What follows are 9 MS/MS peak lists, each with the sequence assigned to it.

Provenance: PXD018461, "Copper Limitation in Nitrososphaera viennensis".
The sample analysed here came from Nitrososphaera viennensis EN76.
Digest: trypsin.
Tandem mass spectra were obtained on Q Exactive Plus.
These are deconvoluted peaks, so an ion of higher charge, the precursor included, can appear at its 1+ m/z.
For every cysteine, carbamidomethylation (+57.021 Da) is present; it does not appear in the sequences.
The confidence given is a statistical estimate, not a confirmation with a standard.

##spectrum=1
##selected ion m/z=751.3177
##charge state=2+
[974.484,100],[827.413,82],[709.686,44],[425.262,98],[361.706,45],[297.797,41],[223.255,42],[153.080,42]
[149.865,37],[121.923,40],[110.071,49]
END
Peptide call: CDDHFWTDHLR
Confidence: 90%
Lower-ranked matches: -
Modified residues: only the fixed ones | Calculated monoisotopic mass: 1500.6204 Da | Error: +0.3 ppm | Explained intensity: 53% | Backbone bonds with an ion: 3 of 10 | Protein's organism: Nitrososphaera viennensis | Residues whose order the peaks leave open: C1-H4, W6-D8, H9-R11
Identified fragments: y7 = 974.48, y3 = 425.26, y6 = 827.41, imm(H) = 110.07

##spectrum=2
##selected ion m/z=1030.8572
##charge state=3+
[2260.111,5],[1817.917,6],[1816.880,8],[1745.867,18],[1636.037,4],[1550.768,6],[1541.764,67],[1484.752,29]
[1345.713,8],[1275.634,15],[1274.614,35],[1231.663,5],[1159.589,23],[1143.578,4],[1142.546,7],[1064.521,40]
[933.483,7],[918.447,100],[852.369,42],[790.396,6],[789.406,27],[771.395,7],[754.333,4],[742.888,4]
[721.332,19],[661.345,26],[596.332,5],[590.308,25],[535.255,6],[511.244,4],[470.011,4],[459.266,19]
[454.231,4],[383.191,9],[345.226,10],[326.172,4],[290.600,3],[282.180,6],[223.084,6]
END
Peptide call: VIKYGDAWMPIAGFGPLDQIEQAMNGLR
Confidence: 99%
Lower-ranked matches: -
Modified residues: none | Calculated monoisotopic mass: 3089.5467 Da | Error: +1.0 ppm | Explained intensity: 77% | Backbone bonds with an ion: 14 of 27 | Protein's organism: Nitrososphaera viennensis | Residues whose order the peaks leave open: V1-W8, P10-I11, G13-F14, P16-L17, Q19-I20, G26-R28
Identified fragments: y8 = 918.45, y14 = 1541.76, b9 = 1064.52, y11 = 1274.61, y13 = 1484.75, y7 = 789.41, y6 = 661.35, y5 = 590.31, y10 = 1159.59, y4 = 459.27, y16 = 1745.87, y3 = 345.23, internal GPLD = 383.19, y17 = 1816.88, b12 = 1345.71, b8 = 933.48, y14^2+ = 771.40, internal PIA = 282.18, y13^2+ = 742.89, internal PLD = 326.17, internal PLDQ = 454.23, b10-H2O = 1143.58

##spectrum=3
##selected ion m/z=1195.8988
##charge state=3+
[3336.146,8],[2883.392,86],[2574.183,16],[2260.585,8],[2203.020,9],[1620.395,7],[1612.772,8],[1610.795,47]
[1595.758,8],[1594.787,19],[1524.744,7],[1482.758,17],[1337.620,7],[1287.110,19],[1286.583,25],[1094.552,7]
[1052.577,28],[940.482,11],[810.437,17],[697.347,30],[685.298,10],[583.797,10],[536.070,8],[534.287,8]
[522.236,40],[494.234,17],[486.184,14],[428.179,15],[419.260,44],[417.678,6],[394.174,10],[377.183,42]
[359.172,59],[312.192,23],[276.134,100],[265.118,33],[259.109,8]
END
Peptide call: FQTYYPITPASDDSEFLESNEVLELYDSGKK
Confidence: 90%
Lower-ranked matches: -
Modified residues: none | Calculated monoisotopic mass: 3584.6723 Da | Error: +0.6 ppm | Explained intensity: 76% | Backbone bonds with an ion: 10 of 30 | Protein's organism: Nitrososphaera viennensis | Residues whose order the peaks leave open: F1-Q2, P6-T8, P9-L17, E18-V22, L23-E24, S28-K31
Identified fragments: b2 = 276.13, y26 = 2883.39, b3-H2O = 359.17, y14 = 1610.80, y4 = 419.26, b3 = 377.18, b4-H2O = 522.24, internal TY = 265.12, y6 = 697.35, y9 = 1052.58, y23^2+ = 1286.58, internal PIT = 312.19, y7 = 810.44, internal TYY = 428.18, internal PASDD = 486.18, b5-H2O = 685.30, b2-NH3 = 259.11, y5 = 534.29

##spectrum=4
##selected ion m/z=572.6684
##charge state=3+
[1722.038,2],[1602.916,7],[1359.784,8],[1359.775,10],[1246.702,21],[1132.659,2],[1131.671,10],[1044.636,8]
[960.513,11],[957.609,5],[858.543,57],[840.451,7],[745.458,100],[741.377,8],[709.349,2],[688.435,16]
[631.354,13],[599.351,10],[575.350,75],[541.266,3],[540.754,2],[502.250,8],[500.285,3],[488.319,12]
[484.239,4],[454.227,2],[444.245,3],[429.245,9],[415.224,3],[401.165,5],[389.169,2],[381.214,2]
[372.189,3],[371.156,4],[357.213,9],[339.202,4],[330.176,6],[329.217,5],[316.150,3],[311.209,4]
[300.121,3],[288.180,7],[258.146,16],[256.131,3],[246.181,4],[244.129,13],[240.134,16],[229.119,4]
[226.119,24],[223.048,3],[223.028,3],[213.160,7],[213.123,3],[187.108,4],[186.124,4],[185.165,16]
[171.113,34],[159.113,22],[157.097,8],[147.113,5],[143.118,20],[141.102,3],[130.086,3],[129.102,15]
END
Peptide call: IGSVLDSSVIGISGGKVK
Confidence: 99%
Lower-ranked matches: -
Modified residues: none | Calculated monoisotopic mass: 1714.9829 Da | Error: +0.3 ppm | Explained intensity: 81% | Backbone bonds with an ion: 15 of 17 | Protein's organism: Nitrososphaera viennensis | Residues whose order the peaks leave open: G14-K16
Identified fragments: y8 = 745.46, y6 = 575.35, y9 = 858.54, b2 = 171.11, internal GSV-H2O = 226.12, internal SV-CO = 159.11, y13 = 1246.70, a2 = 143.12, y7 = 688.44, internal VL-CO = 185.17, b3-H2O = 240.13, b3 = 258.15, y1-H2O = 129.10, internal GSV = 244.13, y5 = 488.32, y12 = 1131.67, b4 = 357.21, b8-H2O = 741.38, y14 = 1359.78, y11 = 1044.64, internal VL = 213.16, y17 = 1602.92, b9-H2O = 840.45, y6^2+ = 288.18, internal SGGK = 330.18, a4 = 329.22, y10 = 957.61, y1 = 147.11, internal SV = 187.11, b4-H2O = 339.20, y2 = 246.18, internal LD = 229.12, internal GK = 186.12, y1-NH3 = 130.09, internal LDS = 316.15, internal DSSV = 389.17

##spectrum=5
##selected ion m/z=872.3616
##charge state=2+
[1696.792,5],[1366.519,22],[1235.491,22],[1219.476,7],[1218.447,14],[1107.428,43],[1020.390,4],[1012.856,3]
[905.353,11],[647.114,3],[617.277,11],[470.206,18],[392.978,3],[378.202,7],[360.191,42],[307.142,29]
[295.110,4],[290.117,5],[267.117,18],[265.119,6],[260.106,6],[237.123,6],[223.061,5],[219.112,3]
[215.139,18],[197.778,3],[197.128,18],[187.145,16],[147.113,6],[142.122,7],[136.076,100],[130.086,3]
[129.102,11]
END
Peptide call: LTYMQSDQCFYCK
Confidence: 99%
Lower-ranked matches: -
Modified residues: only the fixed ones | Calculated monoisotopic mass: 1742.7103 Da | Error: -0.9 ppm | Explained intensity: 92% | Backbone bonds with an ion: 10 of 12 | Protein's organism: Nitrososphaera viennensis | Residues whose order the peaks leave open: L1-T2, Q8-C9
Identified fragments: imm(Y) = 136.08, y8 = 1107.43, b3-H2O = 360.19, y2 = 307.14, y9 = 1235.49, y10 = 1366.52, b2-H2O = 197.13, internal YM-CO = 267.12, b2 = 215.14, y3 = 470.21, a2 = 187.15, y9-NH3 = 1218.45, y4 = 617.28, y6 = 905.35, y1-H2O = 129.10, b3 = 378.20, y1 = 147.11, internal MQ = 260.11, internal TY = 265.12, internal TY-CO = 237.12, y2-NH3 = 290.12, internal YM = 295.11, y7 = 1020.39, y1-NH3 = 130.09

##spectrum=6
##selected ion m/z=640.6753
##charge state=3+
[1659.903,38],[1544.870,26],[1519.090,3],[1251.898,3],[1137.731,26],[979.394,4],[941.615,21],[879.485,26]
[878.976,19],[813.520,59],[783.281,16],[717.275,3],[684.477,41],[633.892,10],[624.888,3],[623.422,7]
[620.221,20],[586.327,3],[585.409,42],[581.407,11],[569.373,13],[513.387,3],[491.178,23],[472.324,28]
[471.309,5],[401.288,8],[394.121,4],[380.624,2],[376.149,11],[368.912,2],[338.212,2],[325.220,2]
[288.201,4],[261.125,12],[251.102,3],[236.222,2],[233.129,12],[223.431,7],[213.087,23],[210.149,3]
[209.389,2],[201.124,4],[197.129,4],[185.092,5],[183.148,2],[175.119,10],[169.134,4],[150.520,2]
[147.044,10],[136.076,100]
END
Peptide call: YPDYDEPVKEVIAIIR
Confidence: 99%
Lower-ranked matches: -
Modified residues: none | Calculated monoisotopic mass: 1919.0040 Da | Error: +0.0 ppm | Explained intensity: 89% | Backbone bonds with an ion: 13 of 15 | Protein's organism: Nitrososphaera viennensis | Residues whose order the peaks leave open: Y4-D5, P7-V8
Identified fragments: imm(Y) = 136.08, y7 = 813.52, y5 = 585.41, y6 = 684.48, y14 = 1659.90, y4 = 472.32, y10 = 1137.73, y13 = 1544.87, y15^2+ isotope = 879.49, internal PD = 213.09, internal PDYD = 491.18, y8 = 941.62, internal PDYDE = 620.22, y15^2+ = 878.98, b6 = 783.28, y10^2+ = 569.37, a2 = 233.13, b2 = 261.13, b3 = 376.15, y1 = 175.12, y11^2+ = 633.89, y3 = 401.29, internal PD-CO = 185.09, y8^2+ = 471.31, internal PV-CO = 169.13, internal PV = 197.13, b8 = 979.39, y2 = 288.20, y11-H2O^2+ = 624.89, internal PDYDEP = 717.28

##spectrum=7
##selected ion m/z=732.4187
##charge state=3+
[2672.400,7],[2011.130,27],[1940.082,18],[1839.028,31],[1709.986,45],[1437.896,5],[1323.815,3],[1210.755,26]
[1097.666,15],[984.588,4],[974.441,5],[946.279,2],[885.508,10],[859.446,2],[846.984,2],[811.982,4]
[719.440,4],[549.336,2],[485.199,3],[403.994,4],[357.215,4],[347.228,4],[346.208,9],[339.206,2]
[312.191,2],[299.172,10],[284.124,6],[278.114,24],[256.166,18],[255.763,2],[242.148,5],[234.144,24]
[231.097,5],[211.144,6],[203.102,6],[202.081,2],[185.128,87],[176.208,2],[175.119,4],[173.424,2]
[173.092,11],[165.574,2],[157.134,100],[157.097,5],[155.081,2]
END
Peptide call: ALATESNANIIIVRGPEVLSK
Confidence: 99%
Lower-ranked matches: -
Modified residues: none | Calculated monoisotopic mass: 2194.2321 Da | Error: +1.0 ppm | Explained intensity: 84% | Backbone bonds with an ion: 12 of 20 | Protein's organism: Nitrososphaera viennensis | Residues whose order the peaks leave open: A1-L2, N7-A8, N9-I10, R14-V18, S20-K21
Identified fragments: a2 = 157.13, b2 = 185.13, y16 = 1709.99, y17 = 1839.03, y19 = 2011.13, y11 = 1210.76, y2 = 234.14, y18 = 1940.08, b3 = 256.17, y10 = 1097.67, internal AT = 173.09, y8 = 885.51, internal ANI = 299.17, internal TE-CO = 203.10, internal GPE = 284.12, internal TE = 231.10, y13 = 1437.90, y9 = 984.59, y13^2+ = 719.44, b4 = 357.22, y15^2+ = 811.98, y3 = 347.23, internal GP = 155.08, y10^2+ = 549.34, y16-NH3^2+ = 846.98, b4-H2O = 339.21, internal SN = 202.08

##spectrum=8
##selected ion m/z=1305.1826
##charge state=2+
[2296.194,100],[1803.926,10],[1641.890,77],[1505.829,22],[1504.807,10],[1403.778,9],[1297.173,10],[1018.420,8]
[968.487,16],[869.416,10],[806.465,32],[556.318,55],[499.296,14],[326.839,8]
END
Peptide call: ALEPGTYHVHTQLNIEHIGPGLGR
Confidence: 90%
Lower-ranked matches: -
Modified residues: none | Calculated monoisotopic mass: 2608.3510 Da | Error: -0.1 ppm | Explained intensity: 87% | Backbone bonds with an ion: 8 of 23 | Protein's organism: Nitrososphaera viennensis | Residues whose order the peaks leave open: A1-E3, P4-H8, Q12-E16, H17-I18, P20-R24
Identified fragments: y21 = 2296.19, y15 = 1641.89, y6 = 556.32, y8 = 806.47, b9 = 968.49, y5 = 499.30, b16 = 1803.93, b8 = 869.42, y14 = 1504.81, y13 = 1403.78

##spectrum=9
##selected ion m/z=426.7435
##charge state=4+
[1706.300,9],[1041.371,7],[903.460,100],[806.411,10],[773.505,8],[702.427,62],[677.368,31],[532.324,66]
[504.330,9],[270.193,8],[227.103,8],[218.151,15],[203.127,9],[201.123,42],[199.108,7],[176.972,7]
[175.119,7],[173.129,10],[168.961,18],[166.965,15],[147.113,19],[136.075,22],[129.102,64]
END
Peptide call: LRVYIGVPEEMKAAK
Confidence: 99%
Lower-ranked matches: -
Modified residues: none | Calculated monoisotopic mass: 1702.9440 Da | Error: +0.5 ppm | Explained intensity: 84% | Backbone bonds with an ion: 8 of 14 | Protein's organism: Nitrososphaera viennensis | Residues whose order the peaks leave open: L1-R2, V3-Y4, I5-G6, E10-A13
Identified fragments: y8 = 903.46, b4 = 532.32, y1-H2O = 129.10, b6 = 702.43, y2-NH3 = 201.12, y6 = 677.37, imm(Y) = 136.08, y1 = 147.11, y2 = 218.15, y7 = 806.41, a4 = 504.33, internal PE = 227.10, b2 = 270.19, internal PE-CO = 199.11